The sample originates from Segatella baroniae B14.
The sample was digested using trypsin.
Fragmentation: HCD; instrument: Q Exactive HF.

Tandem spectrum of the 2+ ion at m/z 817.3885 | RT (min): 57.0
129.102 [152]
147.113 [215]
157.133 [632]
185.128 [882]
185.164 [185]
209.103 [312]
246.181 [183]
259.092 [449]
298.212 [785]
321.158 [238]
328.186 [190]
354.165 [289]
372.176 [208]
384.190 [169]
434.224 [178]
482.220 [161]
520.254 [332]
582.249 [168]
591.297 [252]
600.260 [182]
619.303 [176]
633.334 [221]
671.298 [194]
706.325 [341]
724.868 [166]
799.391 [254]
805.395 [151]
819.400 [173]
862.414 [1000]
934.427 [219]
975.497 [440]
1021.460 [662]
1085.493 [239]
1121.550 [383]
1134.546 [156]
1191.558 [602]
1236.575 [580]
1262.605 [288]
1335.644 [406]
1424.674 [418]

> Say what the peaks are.
* 147.113 = y1+
* 321.158 = y2+
* 520.254 = y4+
* 633.334 = y5+
* 819.400 = y7+
* 934.427 = y8+
* 1021.460 = y9+
* 1134.546 = y10+
* 1191.558 = y11+
* 1262.605 = y12+
* 259.092 = b2+
* 372.176 = b3+
* 129.102 = y1-H2O+
* 354.165 = b3-H2O+
* 482.220 = b5-H2O+

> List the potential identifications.
EELAGLSDADIAQC[Propionamide]K, 0.90